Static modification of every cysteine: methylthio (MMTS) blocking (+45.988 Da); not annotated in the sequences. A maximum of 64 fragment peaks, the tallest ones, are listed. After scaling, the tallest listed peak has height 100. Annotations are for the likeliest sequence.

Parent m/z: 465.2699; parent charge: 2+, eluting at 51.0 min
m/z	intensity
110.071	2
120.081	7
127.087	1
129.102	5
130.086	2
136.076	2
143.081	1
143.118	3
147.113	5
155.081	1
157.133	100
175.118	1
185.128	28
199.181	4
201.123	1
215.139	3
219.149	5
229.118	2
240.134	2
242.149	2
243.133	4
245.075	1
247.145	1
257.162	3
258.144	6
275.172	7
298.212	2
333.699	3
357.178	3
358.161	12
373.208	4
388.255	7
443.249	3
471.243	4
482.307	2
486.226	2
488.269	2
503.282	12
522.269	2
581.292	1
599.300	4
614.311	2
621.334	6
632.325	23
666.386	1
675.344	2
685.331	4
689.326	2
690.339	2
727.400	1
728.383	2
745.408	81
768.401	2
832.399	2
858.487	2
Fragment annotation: 147.113: y_1 | 275.172: y_2 | 388.255: y_3 | 503.282: y_4 | 632.325: y_5 | 745.408: y_6 | 373.208: y_6^2 | 858.487: y_7 | 185.128: b_2 | 298.212: b_3 | 129.102: y_1-H2O | 130.086: y_1-NH3 | 257.162: y_2-H2O | 258.144: y_2-NH3 | 614.311: y_5-H2O | 727.400: y_6-H2O | 728.383: y_6-NH3 | 157.133: a_2 | 201.123: int(DL-CO) | 215.139: int(LE-CO) | 229.118: int(DL) | 242.149: int(LQ) | 243.133: int(LE) | 245.075: int(ED) | 357.178: int(DLQ) | 358.161: int(LED) | 471.243: int(ILED)
Candidate: AILEDLQK - secure
Chemical formula: C41H72N10O14
Calculated mass: 928.5229 Da
Backbone bonds with an ion: 7 of 7
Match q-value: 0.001
Protein: Long-chain-fatty-acid--CoA ligase 5 (Acsl5, O88813)
Organism: Rattus norvegicus
Observed mass: 928.525 Da

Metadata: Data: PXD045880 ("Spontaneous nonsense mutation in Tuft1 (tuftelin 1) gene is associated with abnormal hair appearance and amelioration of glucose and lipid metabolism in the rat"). Organism of origin: Rattus norvegicus. Experimental condition: strain: BXH6 recombinant inbred; material: liver; genotype: Tuft1 nonsense mutant. Peptides were generated by digestion with trypsin. Instrument: Orbitrap Exploris 480, HCD.